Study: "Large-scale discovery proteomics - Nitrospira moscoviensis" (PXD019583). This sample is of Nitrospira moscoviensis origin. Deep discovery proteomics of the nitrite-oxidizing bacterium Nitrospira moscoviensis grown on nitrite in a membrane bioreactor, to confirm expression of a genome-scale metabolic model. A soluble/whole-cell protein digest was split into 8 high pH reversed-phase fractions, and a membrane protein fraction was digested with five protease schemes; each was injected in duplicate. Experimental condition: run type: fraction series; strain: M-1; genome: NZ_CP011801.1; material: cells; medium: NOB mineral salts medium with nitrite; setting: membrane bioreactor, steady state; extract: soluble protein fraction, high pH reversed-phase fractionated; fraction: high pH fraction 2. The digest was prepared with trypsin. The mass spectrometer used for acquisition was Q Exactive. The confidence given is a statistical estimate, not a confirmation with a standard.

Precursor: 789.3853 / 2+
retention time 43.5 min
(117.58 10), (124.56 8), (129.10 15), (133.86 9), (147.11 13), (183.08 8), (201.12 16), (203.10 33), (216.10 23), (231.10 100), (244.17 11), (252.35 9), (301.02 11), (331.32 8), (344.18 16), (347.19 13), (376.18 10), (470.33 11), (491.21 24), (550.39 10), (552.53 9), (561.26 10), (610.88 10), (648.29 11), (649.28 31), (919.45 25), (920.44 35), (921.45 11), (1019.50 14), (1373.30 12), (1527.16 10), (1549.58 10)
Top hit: TEISQVGTISAN(deam)NDK
How sure: 0.90
Could also be: nothing close
Modifications: deamidation on N12 | Calculated monoisotopic mass: 1576.7580 Da | Bond coverage: 8 of 14 | Source protein: Chaperonin GroEL (groEL, A0A0K2G9S5) | Organism: Nitrospira moscoviensis | Neutral mass: 1576.756 Da | Order not shown by the fragments: T1-E2, S4-Q5, G7-I9, S10-A11, N13-D14
Fragment ions:
b2: 231.10
y9: 920.44
a2: 203.10
y6: 649.28
y4: 491.21
SQ internal: 216.10
b3: 344.18
IS internal: 201.12
y1-H2O: 129.10
y10: 1019.50
y1: 147.11
y3: 376.18